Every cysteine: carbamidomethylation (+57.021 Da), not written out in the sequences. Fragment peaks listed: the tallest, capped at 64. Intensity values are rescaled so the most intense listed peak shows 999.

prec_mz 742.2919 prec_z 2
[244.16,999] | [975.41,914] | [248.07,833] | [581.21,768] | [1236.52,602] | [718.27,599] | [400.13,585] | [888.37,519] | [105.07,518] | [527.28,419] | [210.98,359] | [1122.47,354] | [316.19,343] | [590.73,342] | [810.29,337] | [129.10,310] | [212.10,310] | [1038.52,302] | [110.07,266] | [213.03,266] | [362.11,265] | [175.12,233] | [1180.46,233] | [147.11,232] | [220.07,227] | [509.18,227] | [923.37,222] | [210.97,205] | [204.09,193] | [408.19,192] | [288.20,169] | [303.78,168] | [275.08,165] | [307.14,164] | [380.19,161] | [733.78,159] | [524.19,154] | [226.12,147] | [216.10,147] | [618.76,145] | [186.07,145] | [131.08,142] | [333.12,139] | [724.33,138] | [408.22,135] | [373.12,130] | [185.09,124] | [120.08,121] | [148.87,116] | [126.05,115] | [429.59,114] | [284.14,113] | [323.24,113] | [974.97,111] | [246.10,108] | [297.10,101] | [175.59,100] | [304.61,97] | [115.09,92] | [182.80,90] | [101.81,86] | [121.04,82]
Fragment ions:
* 147.11 = y1 +K
* 307.14 = y2 +C
* 524.19 = y4 +CG
* 581.21 = y5 +G
* 718.27 = y6 +H
* 888.37 = y8 +GL
* 975.41 = y9 +S
* 1122.47 = y10 +F
* 1236.52 = y11 +N
* 618.76 = y11(2+)
* 248.07 = b2 +SC
* 362.11 = b3 +N
* 509.18 = b4 +F
* 129.10 = y1-H2O
* 220.07 = a2
* 733.78 = parent-NH3(2+)
* 275.08 = int. CN
* 110.07 = imm H
* 120.08 = imm F
Ranked matches:
1. SCNFSGLHGCGCK | 99%
Modified residues: only the fixed ones
Share of listed intensity explained: 43%
Protein: Uncharacterized protein LOC116296194 (LOC116296194, A0A6P8HUF2)
Neutral mass: 1482.569 Da

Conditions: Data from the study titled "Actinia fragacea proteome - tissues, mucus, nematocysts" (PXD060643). Taxonomy: Actinia fragacea. Proteome survey of the sea anemone Actinia fragacea, comparing the venomous nematocyst extract with four tissues (acrorhagi, tentacles, mesenteric filaments, column) and mucus secretion. Nematocysts were isolated from pooled tentacles of specimen batches, and tissues and mucus were dissected from three specimens, to catalogue toxins, antimicrobial peptides and other bioactive proteins. Experimental condition: extract: SDT buffer protein extract, trypsin digest. Digestion enzyme: trypsin. The instrument in this experiment was Q Exactive HF; ions were fragmented by HCD.